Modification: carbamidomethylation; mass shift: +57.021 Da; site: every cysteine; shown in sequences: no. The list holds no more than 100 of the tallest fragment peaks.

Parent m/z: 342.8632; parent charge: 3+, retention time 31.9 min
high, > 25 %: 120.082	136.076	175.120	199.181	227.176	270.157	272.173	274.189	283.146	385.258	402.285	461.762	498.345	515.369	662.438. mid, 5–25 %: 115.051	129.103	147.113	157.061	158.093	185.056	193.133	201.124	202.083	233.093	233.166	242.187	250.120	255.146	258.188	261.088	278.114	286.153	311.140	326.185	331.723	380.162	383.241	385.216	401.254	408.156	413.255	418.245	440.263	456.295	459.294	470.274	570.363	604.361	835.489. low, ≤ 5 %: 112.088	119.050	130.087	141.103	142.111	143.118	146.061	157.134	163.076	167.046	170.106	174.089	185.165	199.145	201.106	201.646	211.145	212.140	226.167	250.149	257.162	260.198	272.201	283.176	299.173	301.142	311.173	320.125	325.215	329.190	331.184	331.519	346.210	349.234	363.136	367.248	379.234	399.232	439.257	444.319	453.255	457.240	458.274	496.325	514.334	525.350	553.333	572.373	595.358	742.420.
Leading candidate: SNFYIKVR (0.60) or SNYFIKVR (0.40)
Neutral mass: 1025.568 Da
Identified fragments for the leading candidate:
- 175.120: y1
- 274.189: y2
- 402.285: y3
- 201.646: y3++
- 515.369: y4
- 258.188: y4++
- 413.255: y6++
- 470.274: y7++
- 202.083: b2
- 158.093: y1-NH3
- 257.162: y2-NH3
- 385.258: y3-NH3
- 193.133: y3-NH3++
- 498.345: y4-NH3
- 461.762: y7-NH3++
- 185.056: b2-NH3
- 174.089: a2
- 242.187: int IK
- 283.146: int FY-CO
- 311.140: int FY
- 112.088: imm(R-NH3)
- 120.082: imm(F)
- 136.076: imm(Y)

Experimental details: Origin (species): Homo sapiens. The proteins had been digested by trypsin. How were the ions fragmented? By HCD.